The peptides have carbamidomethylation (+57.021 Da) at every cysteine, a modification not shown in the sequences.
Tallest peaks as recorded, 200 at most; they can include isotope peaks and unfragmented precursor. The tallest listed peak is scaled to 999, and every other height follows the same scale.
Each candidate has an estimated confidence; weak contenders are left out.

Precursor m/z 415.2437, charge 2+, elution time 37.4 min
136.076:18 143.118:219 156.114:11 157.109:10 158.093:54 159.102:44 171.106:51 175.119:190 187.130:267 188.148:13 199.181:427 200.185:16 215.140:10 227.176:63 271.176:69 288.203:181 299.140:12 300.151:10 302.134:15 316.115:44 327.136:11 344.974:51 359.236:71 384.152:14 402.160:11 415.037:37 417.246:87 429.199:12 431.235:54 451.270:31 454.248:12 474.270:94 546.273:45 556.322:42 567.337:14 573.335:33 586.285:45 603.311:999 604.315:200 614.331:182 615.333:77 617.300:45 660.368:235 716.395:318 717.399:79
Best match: LLGEELR
Assignment confidence: almost certain
Alternative assignments: n/a
Modified residues: none; Elemental formula: C36H64N10O12; Precursor error: +2.8 ppm; Bond coverage: 5 of 6; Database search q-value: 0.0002; Protein: aldehyde dehydrogenase (NAD(+)) (BruAb2_0325, Q579C7); Organism: Brucella abortus; Observed mass: 828.473 Da; Residues the ladder does not order: G3-E4
Fragment ions:
157.109,y1-H2O
158.093,y1-NH3
175.119,y1
199.181,a2
200.185,a2 iso1
227.176,b2
271.176,y2-NH3
288.203,y2
316.115,int(GEE)
417.246,y3
429.199,int(LGEE)
586.285,y5-NH3
603.311,y5
604.315,y5 iso1
716.395,y6
717.399,y6 iso1

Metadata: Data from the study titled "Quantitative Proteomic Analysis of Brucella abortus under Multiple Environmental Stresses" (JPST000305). This sample is of Brucella abortus origin. Recorded for this sample: strain: 104-M; material: cells. The proteins were cleaved with trypsin. Instrument: Q Exactive.